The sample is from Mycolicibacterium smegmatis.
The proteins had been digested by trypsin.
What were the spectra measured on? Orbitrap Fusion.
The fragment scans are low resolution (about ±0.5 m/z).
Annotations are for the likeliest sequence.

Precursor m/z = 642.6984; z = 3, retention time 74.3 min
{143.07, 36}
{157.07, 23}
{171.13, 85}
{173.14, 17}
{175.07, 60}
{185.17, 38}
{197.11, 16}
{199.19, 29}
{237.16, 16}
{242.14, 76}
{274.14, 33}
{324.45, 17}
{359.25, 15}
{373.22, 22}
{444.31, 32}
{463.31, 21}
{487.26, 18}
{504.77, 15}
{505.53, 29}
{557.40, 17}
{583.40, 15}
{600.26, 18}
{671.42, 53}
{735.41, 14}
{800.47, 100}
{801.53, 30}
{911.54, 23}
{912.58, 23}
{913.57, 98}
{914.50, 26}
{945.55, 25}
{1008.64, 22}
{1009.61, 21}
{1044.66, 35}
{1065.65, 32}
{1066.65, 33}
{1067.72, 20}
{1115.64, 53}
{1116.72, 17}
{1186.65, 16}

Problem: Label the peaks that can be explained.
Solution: y1 = 175.07 | y2 = 274.14 | y5 = 487.26 | y6 = 600.26 | y9 = 911.54 | y10 = 1008.64 | y10++ = 504.77 | y11 = 1065.65 | b2 = 199.19 | y1-H2O = 157.07 | a2 = 171.13

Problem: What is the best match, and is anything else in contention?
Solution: TPSPEVHIGPPTLLGVGVR
Estimated confidence: near certain

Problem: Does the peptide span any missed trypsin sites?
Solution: No, none.

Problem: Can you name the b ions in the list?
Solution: b2.